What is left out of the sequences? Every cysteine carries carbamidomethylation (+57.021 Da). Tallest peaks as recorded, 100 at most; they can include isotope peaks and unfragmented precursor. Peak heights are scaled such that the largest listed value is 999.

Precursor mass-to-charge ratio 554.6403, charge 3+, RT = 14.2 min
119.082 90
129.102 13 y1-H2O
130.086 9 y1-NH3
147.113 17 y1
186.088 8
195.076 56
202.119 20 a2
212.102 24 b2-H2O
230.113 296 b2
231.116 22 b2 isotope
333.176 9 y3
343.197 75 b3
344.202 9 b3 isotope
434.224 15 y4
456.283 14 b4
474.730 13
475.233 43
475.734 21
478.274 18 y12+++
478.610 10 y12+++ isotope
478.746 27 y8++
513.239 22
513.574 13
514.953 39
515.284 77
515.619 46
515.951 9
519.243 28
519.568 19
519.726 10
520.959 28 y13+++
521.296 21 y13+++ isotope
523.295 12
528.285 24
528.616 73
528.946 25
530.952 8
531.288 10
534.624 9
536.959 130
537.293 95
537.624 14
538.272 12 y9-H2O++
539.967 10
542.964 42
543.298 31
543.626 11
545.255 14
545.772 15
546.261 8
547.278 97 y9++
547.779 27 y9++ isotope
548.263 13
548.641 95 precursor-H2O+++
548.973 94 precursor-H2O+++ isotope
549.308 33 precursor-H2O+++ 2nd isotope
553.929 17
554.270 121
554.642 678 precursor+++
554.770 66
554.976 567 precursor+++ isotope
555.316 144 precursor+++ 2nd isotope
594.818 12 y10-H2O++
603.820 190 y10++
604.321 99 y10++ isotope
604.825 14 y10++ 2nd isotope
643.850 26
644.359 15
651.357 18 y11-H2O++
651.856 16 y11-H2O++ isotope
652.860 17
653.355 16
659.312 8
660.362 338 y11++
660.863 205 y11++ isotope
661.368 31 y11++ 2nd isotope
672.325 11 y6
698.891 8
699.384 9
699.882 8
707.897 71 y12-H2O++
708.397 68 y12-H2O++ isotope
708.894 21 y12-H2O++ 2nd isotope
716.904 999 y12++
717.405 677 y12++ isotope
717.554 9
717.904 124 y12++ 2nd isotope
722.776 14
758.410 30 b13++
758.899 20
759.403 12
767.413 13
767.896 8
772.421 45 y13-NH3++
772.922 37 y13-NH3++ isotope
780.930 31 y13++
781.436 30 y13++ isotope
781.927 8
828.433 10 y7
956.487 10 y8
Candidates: {"TQLIIHQRTHTGEK": "99%"}
PTMs: none
Chemical formula: C71H120N24O22
Precursor mass error: -1.1 ppm
Intensity explained: 79%
Bond coverage: 11 of 13
Order not fixed by the main ion series: T9-H10, G12-E13

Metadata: Experimental condition: run type: standard. Fragmentation method: HCD. The sample consists of synthetic peptides.